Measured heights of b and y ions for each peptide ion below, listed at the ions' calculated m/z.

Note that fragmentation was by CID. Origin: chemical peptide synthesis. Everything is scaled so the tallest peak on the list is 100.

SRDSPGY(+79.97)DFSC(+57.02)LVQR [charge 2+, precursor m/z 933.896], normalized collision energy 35
303.18 3 y2
359.17 30 b3
402.25 6 y3
446.20 27 b4
512.75 1 y8²⁺
515.33 7 y4
543.25 6 b5
596.72 1 b10²⁺
600.27 3 b6
634.26 2 y9²⁺
662.77 1 y10²⁺
675.36 8 y5
676.73 2 b11²⁺
711.30 6 y11²⁺
733.28 2 b12²⁺
754.82 6 y12²⁺
762.39 14 y6
782.81 2 b13²⁺
812.33 2 y13²⁺
843.30 7 b7
846.84 4 b14²⁺
890.38 13 y14²⁺
909.46 100 y7
958.33 54 b8
1024.49 11 y8
1105.40 10 b9
1192.43 1 b10
1267.52 3 y9
1324.54 23 y10
1352.46 3 b11
1421.59 64 y11
1465.55 7 b12
1508.62 39 y12
1564.61 15 b13
1623.65 14 y13
1692.67 12 b14

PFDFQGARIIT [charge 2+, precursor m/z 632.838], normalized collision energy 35
233.15 2 y2
245.13 4 b2
360.16 13 b3
460.22 27 b8²⁺
502.33 14 y4
507.22 7 b4
516.77 100 b9²⁺
573.37 51 y5
758.45 9 y7
763.34 4 b7
905.52 8 y8
919.44 7 b8
1020.55 12 y9
1032.53 13 b9
1145.61 2 b10
1167.62 2 y10